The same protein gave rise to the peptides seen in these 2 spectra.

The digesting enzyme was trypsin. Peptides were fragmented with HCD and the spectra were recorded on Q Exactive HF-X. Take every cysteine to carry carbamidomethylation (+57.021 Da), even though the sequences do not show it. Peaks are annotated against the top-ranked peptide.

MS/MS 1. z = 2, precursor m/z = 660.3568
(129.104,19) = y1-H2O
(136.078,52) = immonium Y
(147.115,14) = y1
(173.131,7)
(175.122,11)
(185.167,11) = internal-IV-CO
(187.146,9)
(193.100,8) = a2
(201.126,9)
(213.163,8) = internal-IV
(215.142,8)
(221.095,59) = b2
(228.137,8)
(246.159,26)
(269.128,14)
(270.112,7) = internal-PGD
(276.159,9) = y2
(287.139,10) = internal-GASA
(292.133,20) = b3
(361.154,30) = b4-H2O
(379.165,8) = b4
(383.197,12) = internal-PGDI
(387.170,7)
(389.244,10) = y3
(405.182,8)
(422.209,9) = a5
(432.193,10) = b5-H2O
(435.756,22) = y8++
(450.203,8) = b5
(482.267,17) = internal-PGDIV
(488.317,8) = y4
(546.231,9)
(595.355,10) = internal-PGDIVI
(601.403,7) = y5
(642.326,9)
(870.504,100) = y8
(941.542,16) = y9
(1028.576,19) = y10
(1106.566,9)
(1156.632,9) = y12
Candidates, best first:
1. YGASAPGDIVIEK (very high)

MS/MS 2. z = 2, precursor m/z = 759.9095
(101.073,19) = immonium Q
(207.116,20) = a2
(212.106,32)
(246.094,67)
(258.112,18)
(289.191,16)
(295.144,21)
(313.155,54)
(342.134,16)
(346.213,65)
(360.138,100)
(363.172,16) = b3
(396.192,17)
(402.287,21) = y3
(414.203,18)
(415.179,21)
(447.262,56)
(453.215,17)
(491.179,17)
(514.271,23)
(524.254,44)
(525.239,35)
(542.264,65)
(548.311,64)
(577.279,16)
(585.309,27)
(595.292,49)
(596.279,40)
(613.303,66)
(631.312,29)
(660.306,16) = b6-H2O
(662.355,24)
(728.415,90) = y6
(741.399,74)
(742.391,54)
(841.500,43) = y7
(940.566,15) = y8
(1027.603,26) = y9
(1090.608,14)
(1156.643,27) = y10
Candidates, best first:
1. AYQESVLPNDVRK (very high)

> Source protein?
Transketolase (tkt, A0AAW9JZU0, Carnobacterium maltaromaticum).

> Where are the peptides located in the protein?
AYQESVLPNDVRK (596-608), YGASAPGDIVIEK (636-648).

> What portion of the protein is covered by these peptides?
The coverage comes to 26 of 663 residues, or 4%.